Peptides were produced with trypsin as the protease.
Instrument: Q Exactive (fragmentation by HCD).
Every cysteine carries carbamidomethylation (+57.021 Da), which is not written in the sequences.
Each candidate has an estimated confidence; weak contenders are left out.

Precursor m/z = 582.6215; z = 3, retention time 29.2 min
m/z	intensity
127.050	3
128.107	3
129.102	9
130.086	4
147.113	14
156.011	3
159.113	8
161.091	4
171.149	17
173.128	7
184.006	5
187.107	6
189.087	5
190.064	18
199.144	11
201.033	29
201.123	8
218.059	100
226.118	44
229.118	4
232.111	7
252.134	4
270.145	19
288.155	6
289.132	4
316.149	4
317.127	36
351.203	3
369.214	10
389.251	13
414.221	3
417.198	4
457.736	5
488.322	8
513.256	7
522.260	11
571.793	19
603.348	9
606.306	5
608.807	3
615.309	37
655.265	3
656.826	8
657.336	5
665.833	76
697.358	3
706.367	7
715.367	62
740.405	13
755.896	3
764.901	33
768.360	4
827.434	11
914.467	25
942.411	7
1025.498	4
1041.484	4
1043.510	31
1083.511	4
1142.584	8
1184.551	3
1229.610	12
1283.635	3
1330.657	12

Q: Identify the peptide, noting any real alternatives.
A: GCVVTSVESSHDVK(+114.04)K
Certainty: 0.99
Also possible: none found

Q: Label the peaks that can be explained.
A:
* 129.102 = y1-H2O
* 130.086 = y1-NH3
* 147.113 = y1
* 159.113 = int(SV-CO)
* 161.091 = int(TS-CO)
* 171.149 = int(VV-CO)
* 173.128 = int(VT-CO)
* 187.107 = int(SV)
* 189.087 = int(TS)
* 190.064 = a2
* 199.144 = int(VV)
* 201.123 = int(VT)
* 218.059 = b2
* 229.118 = int(VE)
* 270.145 = int(VTS-H2O)
* 288.155 = int(VTS)
* 289.132 = a3
* 316.149 = int(SVE)
* 317.127 = b3
* 389.251 = y2
* 414.221 = y6++
* 417.198 = int(TSVE)
* 457.736 = y7++
* 488.322 = y3
* 513.256 = y8-H2O++
* 522.260 = y8++
* 571.793 = y9++
* 603.348 = y4
* 606.306 = y10-H2O++
* 615.309 = y10++
* 656.826 = y11-H2O++
* 665.833 = y11++
* 706.367 = y12-H2O++
* 715.367 = y12++
* 740.405 = y5
* 755.896 = y13-H2O++
* 764.901 = y13++
* 827.434 = y6
* 914.467 = y7
* 1025.498 = y8-H2O
* 1043.510 = y8
* 1142.584 = y9
* 1229.610 = y10
* 1330.657 = y11

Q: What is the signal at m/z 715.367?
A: The peak at m/z 715.367 belongs to y12++, i.e. the last 12 residues (VTSVESSHDVKK), charge 2+.

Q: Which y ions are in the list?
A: y1, y2, y3, y4, y5, y6, y7, y8, y9, y10, y11, y12 and y13.

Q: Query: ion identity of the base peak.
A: Assignment for m/z 218.059: b2, i.e. the first 2 residues (GC), charge 1+.